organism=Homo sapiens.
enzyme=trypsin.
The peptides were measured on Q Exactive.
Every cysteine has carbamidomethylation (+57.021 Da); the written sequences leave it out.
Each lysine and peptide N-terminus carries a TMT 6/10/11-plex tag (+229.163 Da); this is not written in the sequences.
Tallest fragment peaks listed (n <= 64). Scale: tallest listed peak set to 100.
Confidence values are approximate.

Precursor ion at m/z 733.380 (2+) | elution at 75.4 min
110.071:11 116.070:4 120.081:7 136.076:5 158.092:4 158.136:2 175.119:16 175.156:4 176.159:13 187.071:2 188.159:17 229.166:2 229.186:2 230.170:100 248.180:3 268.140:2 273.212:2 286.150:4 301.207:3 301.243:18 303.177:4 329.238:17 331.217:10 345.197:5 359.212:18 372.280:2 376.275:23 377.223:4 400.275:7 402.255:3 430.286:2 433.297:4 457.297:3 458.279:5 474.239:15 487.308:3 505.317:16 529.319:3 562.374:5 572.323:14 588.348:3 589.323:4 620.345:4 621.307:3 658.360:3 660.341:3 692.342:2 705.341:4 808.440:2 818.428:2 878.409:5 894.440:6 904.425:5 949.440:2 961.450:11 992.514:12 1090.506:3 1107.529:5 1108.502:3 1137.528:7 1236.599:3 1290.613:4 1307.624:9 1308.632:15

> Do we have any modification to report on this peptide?
Yes, it bears deamidation on N2.

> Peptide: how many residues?
Residues: 11.

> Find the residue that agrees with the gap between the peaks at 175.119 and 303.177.
A difference of 128.058 is observed; it matches glutamine (Q), residue mass 128.059.

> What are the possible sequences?
EN[+0.9840]FAGEATLQR
Conf.: 0.99
Other contenders: none found

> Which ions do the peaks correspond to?
175.119	y1
303.177	y2
588.348	y5
992.514	y9
359.212	b1
474.239	b2
621.307	b3
692.342	b4
878.409	b6
949.440	b7
158.092	y1-NH3
286.150	y2-NH3
1090.506	y10-NH3
331.217	a1
120.081	imm. F
230.170	whole tag